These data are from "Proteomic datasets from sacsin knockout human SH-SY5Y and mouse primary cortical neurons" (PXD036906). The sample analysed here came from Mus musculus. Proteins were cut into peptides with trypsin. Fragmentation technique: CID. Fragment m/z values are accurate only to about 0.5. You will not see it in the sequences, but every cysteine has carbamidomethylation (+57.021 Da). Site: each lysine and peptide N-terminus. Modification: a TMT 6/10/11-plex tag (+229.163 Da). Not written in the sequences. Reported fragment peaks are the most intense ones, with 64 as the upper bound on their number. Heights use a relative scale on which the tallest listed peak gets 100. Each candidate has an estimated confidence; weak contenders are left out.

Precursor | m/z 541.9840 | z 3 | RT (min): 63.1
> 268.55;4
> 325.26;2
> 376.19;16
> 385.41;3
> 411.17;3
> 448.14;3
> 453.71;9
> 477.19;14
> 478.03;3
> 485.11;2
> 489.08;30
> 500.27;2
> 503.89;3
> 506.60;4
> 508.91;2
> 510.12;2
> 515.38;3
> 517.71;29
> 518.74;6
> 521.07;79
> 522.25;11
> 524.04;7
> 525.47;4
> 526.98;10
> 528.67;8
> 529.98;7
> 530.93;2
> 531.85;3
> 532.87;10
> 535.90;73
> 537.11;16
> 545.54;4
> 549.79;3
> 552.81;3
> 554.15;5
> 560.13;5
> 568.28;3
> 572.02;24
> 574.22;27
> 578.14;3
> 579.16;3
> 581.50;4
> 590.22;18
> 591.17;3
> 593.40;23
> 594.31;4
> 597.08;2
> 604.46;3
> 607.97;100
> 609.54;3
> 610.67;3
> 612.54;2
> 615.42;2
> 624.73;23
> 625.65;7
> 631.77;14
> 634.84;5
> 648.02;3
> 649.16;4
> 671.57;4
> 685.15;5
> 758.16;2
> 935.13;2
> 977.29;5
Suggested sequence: EAIYNDVLTK - 0.90
Formula: C68[13C]8H124N14[15N]2O22 | Calculated mass: 1622.9285 Da | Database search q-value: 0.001 | Order taken from the database: E1-V7
Marked peaks:
535.90 p-H2O^3
517.71 b7^2
574.22 b8^2
590.22 y3
376.19 y1
477.19 y2
591.17 y3 13C
478.03 y2 13C